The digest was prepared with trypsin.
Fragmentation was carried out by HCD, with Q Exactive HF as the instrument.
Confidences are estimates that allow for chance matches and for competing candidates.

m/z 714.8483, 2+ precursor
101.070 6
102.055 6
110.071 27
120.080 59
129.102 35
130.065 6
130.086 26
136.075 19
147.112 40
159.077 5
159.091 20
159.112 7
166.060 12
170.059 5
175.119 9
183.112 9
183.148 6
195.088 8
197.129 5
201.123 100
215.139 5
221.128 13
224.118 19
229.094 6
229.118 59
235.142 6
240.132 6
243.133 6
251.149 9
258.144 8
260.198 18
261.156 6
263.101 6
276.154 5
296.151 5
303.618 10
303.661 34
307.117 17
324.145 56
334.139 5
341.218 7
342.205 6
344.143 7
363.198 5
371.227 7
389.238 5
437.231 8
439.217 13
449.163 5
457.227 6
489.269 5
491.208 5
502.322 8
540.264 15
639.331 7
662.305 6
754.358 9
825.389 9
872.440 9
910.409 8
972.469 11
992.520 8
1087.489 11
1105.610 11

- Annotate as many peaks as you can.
  y1 at 147.112; y2 at 276.154; y3 at 439.217; y4 at 540.264; y5 at 639.331; y6 at 754.358; y7 at 825.389; y8 at 972.469; y9 at 1087.489; b2 at 229.118; b3 at 342.205; b4 at 457.227; y1-18 at 129.102; y1-17 at 130.086; y2-18 at 258.144; a2 at 201.123; int. DF at 263.101; int. DFA at 334.139; int. DFAD at 449.163; int. LLDF at 489.269; Imm-E at 102.055; Imm-F at 120.080; Imm-Y at 136.075

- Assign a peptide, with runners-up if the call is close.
  DLLDFADVTYEK, probability 0.99

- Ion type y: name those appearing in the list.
  y1, y2, y3, y4, y5, y6, y7, y8 and y9.

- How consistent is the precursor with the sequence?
  Theoretical m/z = 714.8483, thus error = 0.0 ppm.